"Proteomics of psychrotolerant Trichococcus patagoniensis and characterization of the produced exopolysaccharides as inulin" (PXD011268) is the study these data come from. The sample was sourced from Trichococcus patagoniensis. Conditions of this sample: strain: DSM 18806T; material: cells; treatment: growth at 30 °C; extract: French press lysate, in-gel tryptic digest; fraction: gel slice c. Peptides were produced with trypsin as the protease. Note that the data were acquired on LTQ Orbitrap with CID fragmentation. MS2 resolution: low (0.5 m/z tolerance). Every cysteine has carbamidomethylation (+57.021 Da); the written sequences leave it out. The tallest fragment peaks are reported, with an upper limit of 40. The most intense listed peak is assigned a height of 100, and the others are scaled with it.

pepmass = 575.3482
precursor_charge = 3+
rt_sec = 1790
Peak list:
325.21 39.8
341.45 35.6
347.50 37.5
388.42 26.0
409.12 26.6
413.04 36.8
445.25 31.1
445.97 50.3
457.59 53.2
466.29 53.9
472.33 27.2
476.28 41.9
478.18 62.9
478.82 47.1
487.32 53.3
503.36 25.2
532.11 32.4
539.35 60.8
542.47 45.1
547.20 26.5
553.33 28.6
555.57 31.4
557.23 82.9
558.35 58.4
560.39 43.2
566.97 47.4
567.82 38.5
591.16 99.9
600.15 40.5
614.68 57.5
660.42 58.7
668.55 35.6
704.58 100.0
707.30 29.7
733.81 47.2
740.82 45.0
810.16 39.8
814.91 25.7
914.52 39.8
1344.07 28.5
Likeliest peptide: LRPVKDTPIIIMTAR [near certain]
PTMs: none | Precursor mass error: +2.9 ppm | Explained intensity: 24% | Bond coverage: 6 of 14 | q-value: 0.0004 | Species: Trichococcus patagoniensis | Precursor neutral mass: 1723.023 Da | Residues whose order the peaks leave open: L1-V4, K5-T7, M12-R15
Assignments:
mz,ion
478.18,y4
591.16,y5
704.58,y6
409.12,y7^2+
914.52,y8
457.59,y8^2+
466.29,b4